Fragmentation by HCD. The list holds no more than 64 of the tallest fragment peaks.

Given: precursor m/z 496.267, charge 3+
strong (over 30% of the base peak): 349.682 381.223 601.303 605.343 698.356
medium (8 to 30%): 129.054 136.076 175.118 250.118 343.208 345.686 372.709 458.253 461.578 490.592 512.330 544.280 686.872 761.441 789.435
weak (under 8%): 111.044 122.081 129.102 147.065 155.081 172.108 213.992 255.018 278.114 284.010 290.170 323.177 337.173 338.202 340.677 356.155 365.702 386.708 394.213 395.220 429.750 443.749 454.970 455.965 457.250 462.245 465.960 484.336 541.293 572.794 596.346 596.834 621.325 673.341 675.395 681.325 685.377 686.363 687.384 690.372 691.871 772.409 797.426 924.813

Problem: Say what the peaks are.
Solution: 698.356 = y7, 349.682 = y7 2+, 601.303 = y6, 490.592 = p-NH3 3+, 789.435 = b6, 343.208 = y3, 544.280 = y5, 136.076 = imm(Y), 345.686 = b5 2+, 175.118 = y1, 395.220 = b6 2+, 541.293 = y10 2+, 772.409 = b6-NH3, 386.708 = b6-NH3 2+, 457.250 = y4, 681.325 = y7-NH3, 356.155 = PGSN internal, 673.341 = b5-NH3, 572.794 = b10 2+, 797.426 = y8, 340.677 = y7-H2O 2+, 172.108 = y3 2+, 443.749 = b7 2+, 337.173 = b5-NH3 2+, 621.325 = b11 2+, 155.081 = PG internal

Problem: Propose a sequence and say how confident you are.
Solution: LEYRQVPGSNPAR
Probability correct: 90%

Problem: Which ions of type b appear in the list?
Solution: b5, b6, b7, b10 and b11.